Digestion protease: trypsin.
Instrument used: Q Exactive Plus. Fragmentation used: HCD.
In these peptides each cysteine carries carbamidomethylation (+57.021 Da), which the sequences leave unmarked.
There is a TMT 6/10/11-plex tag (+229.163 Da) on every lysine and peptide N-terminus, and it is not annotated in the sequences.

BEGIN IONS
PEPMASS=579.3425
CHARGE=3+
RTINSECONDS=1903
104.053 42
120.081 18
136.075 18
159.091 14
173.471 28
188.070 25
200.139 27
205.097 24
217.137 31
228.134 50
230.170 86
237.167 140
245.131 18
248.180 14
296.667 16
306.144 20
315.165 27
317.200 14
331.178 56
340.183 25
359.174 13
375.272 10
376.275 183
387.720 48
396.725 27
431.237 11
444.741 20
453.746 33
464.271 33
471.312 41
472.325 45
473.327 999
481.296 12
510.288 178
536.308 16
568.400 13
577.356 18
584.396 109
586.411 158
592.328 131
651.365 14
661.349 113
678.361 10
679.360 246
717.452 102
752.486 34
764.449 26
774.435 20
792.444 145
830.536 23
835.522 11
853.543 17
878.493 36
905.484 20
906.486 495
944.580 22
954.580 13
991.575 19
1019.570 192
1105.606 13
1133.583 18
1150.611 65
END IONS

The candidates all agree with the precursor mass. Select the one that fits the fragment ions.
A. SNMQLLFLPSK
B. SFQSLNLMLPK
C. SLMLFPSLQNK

B

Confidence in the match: 0.99
Explained peaks: y1 376.275, y2 473.327, y2^2 237.167, y3 586.411, y4 717.452, y5 830.536, y6 944.580, b1 317.200, b2 464.271, b3 592.328, b4 679.360, b5 792.444, b6 906.486, b7 1019.570, b8 1150.611, y3-H2O 568.400, b4-H2O 661.349, b5-H2O 774.435, b8-NH3 1133.583, a4 651.365, a5 764.449, a6 878.493, a7 991.575, int LN-CO 200.139, int LM-CO 217.137, int LN 228.134, int LM 245.131, int SLN 315.165, int NLM 359.174, imm. M 104.053, imm. F 120.081, intact tag 230.170